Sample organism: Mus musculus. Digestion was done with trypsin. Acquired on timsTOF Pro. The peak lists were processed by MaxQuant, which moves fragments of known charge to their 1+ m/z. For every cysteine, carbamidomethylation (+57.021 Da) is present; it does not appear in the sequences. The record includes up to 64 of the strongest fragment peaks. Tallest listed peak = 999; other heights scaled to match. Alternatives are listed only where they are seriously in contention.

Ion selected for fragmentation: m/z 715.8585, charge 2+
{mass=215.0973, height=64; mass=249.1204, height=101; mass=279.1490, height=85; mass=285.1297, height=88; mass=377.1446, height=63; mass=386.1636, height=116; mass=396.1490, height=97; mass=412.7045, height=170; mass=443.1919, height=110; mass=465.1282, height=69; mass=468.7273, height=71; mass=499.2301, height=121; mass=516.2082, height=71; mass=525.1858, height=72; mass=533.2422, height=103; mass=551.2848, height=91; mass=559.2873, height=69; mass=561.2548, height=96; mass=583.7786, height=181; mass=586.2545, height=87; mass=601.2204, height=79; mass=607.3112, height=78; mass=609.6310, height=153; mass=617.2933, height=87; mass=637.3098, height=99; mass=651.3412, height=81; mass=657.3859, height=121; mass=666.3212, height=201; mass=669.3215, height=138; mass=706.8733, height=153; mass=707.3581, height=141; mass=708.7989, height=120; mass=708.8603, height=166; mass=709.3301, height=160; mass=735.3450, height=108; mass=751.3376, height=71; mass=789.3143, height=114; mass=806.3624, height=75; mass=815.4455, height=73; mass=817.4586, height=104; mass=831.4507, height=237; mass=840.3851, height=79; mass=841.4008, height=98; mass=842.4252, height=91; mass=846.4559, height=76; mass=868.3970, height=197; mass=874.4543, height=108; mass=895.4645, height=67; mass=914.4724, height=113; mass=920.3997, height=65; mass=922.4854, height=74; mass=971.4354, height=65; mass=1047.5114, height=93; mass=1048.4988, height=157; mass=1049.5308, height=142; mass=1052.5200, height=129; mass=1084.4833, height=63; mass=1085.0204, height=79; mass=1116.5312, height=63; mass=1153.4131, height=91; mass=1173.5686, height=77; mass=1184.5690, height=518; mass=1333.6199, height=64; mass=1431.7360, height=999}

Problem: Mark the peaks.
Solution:
499.2301 → b4
586.2545 → b5
666.3212 → y12^2
868.3970 → b8
914.4724 → y9-H2O
1047.5114 → y10
1052.5200 → b10
1184.5690 → y11

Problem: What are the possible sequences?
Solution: VFHDSPNALAMTK, very high

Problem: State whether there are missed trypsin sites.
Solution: No missed sites.

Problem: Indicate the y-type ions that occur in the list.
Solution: y10, y11 and y12.